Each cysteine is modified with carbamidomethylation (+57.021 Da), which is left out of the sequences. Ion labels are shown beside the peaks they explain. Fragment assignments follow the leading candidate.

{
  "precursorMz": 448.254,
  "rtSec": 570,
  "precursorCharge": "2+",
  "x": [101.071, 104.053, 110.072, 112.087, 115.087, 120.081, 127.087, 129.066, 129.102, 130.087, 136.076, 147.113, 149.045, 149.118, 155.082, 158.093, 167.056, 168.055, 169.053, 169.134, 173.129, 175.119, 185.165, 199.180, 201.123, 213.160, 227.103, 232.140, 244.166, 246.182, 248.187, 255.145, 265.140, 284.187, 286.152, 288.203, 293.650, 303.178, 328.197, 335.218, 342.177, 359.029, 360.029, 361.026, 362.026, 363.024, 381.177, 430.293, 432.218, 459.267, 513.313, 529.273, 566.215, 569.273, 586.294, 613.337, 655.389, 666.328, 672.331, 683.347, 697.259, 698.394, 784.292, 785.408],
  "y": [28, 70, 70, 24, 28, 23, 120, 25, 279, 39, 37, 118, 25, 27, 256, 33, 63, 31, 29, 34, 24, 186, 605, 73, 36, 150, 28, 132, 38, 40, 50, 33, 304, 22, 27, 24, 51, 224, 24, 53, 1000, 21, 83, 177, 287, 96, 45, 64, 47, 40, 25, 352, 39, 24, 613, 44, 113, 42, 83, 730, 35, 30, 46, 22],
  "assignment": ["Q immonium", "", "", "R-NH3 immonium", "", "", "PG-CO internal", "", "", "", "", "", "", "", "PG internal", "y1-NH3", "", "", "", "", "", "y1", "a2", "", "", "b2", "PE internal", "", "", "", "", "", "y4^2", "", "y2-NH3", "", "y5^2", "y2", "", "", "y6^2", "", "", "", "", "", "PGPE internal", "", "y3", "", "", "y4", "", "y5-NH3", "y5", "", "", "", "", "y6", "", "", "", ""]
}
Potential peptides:
- IVPGPEQR (almost certain, 99%)
Modifications: none; Calculated mass: 894.4923 Da; Matched intensity: 64%; Bonds covered: 6 of 7; Measured neutral mass: 894.493 Da; Order taken from the database: I1-V2

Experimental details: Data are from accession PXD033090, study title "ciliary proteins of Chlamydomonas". The sample analysed here came from Chlamydomonas reinhardtii. Recorded for this sample: strain: 21gr (CC-1690, mt+); genotype: wild type; material: cilia. Cleaved with trypsin. These are HCD spectra acquired on Q Exactive HF.